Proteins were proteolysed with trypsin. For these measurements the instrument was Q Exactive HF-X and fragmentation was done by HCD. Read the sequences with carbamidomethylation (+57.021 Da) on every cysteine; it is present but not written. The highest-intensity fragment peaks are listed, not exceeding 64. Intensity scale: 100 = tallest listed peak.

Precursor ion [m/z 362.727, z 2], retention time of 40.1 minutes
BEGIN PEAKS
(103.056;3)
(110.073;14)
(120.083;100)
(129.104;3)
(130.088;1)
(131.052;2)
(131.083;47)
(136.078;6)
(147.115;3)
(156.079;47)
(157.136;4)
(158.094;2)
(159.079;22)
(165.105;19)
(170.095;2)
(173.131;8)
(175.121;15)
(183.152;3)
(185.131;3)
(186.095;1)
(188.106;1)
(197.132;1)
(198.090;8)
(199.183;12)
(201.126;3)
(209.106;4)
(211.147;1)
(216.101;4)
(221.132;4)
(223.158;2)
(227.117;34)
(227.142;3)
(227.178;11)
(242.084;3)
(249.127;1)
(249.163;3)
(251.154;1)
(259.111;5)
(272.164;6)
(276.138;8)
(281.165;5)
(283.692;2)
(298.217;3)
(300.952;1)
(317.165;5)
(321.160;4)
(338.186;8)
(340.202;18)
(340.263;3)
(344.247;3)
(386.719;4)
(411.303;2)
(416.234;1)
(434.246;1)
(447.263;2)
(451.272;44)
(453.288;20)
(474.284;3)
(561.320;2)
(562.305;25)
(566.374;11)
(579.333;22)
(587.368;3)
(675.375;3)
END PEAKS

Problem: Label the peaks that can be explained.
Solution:
y1+ +H 156.079
y2+ +A 227.117
y3+ +I 340.202
y4+ +L 453.288
y5+ +L 566.374
y5++ 283.692
b2+ +SA 159.079
b3+ +L 272.164
y2-H2O+ 209.106
a2+ 131.083
int ALL 298.217
int LLI 340.263
int ALLI 411.303
imm(H) 110.073

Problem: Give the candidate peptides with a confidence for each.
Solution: SALLIAH
Reliability: probable, 95%